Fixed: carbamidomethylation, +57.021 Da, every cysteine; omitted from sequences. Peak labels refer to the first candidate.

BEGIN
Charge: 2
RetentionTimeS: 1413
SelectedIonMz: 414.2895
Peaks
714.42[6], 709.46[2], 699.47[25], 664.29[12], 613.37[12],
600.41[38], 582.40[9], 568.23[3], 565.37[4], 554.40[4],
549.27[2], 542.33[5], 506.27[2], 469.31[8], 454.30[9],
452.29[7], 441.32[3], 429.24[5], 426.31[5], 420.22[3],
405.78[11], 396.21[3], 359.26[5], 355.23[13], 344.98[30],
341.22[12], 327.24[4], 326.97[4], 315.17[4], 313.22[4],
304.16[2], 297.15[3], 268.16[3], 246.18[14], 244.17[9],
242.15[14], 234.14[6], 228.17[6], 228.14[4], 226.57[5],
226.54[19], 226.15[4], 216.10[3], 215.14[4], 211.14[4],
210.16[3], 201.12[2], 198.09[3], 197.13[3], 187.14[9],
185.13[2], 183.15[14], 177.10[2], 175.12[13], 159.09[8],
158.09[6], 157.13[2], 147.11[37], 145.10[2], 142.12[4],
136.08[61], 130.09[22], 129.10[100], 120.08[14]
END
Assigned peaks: 147.11: y1 +K, 246.18: y2 +V, 359.26: y3 +I, 600.41: y6 +GAL, 699.47: y7 +V, 228.17: b2 +KV, 469.31: b5 +GAL, 582.40: b6 +I, 129.10: y1-H2O, 130.09: y1-NH3, 210.16: b2-H2O, 211.14: b2-NH3, 268.16: b3-NH3, 452.29: b5-NH3, 226.15: b5-H2O^2, 565.37: b6-NH3, 441.32: a5, 554.40: a6, 405.78: parent-NH3^2, 228.14: internal-VGA, 242.15: internal-GAL, 341.22: internal-VGAL, 355.23: internal-GALI
First choice: KVGALIVK
Probability correct: 98%
PTMs: none | Theoretical neutral mass: 826.5640 Da | Explained intensity: 53% | Bond coverage: 5 of 7 | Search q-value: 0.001 | Protein match: Deoxycytidylate deaminase (CBS1_03140, A0ABX5QQU1) | Residues: 43-50 | Precursor neutral mass: 826.564 Da | Order not fixed by the main ion series: G3-L5
Probably co-isolated: LTAIANPK, 2+, precursor 414.25. Ions: 215.14: b2, 244.17: y2, 429.24: y4, 542.33: y5, 613.37: y6, 714.42: y7

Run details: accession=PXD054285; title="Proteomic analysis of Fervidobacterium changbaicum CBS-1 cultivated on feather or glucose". The sample originates from Fervidobacterium changbaicum. Peptides were produced with trypsin as the protease. Acquisition instrument: Orbitrap Exploris 480.